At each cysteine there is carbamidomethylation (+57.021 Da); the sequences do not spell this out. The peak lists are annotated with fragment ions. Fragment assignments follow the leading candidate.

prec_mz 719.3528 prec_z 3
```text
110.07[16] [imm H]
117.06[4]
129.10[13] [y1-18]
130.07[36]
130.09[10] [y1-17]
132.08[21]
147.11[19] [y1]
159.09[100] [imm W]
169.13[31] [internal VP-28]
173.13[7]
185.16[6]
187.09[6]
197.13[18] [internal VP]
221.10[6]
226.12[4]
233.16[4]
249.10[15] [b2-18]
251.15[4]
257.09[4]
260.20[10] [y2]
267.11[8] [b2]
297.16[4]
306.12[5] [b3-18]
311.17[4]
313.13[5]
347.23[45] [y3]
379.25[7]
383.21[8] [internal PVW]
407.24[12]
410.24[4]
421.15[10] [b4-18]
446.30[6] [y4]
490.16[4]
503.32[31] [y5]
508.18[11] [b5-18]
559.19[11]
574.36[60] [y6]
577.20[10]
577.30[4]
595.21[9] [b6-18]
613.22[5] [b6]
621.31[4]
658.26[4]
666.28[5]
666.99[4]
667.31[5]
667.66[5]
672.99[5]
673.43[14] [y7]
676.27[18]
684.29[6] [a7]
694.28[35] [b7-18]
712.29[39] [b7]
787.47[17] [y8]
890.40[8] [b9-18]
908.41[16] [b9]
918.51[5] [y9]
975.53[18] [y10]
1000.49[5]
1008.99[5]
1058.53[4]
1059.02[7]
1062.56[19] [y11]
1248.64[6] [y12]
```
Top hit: EHGDSSVPVWSGMNVAGVSLK
Chance of being right: 0.99
Mods: none; Calculated monoisotopic mass: 2155.0368 Da; Matched intensity: 72%; Bonds covered: 15 of 20; Source protein: L-lactate dehydrogenase A chain (LDHA, P00338); Protein positions: 192-212; Species: Homo sapiens; Neutral mass: 2155.037 Da; Order not fixed by the main ion series: E1-H2, G3-S6, P8-V9

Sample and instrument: Sampled organism(s): Homo sapiens. The data were collected using HCD fragmentation.